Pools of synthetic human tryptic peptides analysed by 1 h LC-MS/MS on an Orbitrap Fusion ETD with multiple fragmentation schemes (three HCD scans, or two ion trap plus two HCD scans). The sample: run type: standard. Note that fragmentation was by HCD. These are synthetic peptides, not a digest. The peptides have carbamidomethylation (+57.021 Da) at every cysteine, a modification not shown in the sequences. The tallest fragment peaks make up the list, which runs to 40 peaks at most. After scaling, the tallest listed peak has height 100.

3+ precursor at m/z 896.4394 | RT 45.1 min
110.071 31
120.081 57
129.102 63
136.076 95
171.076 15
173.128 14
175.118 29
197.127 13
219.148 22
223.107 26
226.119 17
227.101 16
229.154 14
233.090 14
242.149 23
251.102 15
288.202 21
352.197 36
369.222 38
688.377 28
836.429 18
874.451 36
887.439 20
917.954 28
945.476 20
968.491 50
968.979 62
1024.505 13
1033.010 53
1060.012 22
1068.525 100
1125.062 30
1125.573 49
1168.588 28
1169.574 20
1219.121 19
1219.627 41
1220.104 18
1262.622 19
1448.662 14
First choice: YSTSLAETYNRLTNQAGETFAPPR (very strong)
Mods: none; Molecular formula: C117H179N33O40; Precursor error: -0.9 ppm; Share of listed intensity explained: 71%; Measured neutral mass: 2686.296 Da; Order not shown by the fragments: N10-Q15, G17-E18, T19-A21
Fragment ions: y1+ (175.118), y3+ (369.222), y6+ (688.377), y8+ (874.451), y9+ (945.476), y15++ (836.429), y16++ (917.954), y17++ (968.491), y18++ (1033.010), y19++ (1068.525), y20++ (1125.062), y21++ (1168.588), y22++ (1219.121), y23++ (1262.622), b2+ (251.102), y3-NH3+ (352.197), y11-H2O+ (1169.574), y18-NH3++ (1024.505), y19-NH3++ (1060.012), b2-H2O+ (233.090), a2+ (223.107), immonium F (120.081), immonium Y (136.076), y20++ isotope (1125.573), y22++ isotope (1219.627)